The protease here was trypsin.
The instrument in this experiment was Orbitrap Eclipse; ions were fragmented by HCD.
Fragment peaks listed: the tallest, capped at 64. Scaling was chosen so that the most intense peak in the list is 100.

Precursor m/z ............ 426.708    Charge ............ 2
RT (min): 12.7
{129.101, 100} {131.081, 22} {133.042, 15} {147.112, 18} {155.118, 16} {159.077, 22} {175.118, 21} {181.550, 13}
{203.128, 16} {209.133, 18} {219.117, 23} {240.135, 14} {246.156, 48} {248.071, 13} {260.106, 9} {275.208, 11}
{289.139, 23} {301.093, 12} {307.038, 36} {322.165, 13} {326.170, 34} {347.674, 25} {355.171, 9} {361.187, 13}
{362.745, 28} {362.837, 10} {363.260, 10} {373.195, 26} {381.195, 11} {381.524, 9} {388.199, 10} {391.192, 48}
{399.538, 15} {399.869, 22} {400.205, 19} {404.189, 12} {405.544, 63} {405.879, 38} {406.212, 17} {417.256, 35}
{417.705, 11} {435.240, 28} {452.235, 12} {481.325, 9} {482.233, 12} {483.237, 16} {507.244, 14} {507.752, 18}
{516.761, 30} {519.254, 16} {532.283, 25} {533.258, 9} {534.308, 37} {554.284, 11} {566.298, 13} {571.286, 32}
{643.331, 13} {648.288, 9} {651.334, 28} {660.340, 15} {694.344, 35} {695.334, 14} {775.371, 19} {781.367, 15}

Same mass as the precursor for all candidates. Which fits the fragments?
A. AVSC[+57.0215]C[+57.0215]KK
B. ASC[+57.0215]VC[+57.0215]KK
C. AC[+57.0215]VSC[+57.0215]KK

Choice B (ASC[+57.0215]VC[+57.0215]KK).

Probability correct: 99%
Fragment matches: y1-H2O+ 129.101 | a2+ 131.081 | imm. C(cam) 133.042 | y1+ 147.112 | b2+ 159.077 | y2+ 275.208 | b3-H2O+ 301.093 | y5++ 347.674 | int VC[+57.0215]K 388.199 | y6++ 391.192 | p-H2O++ 417.705 | y3+ 435.240 | y4+ 534.308 | y5+ 694.344 | y6+ 781.367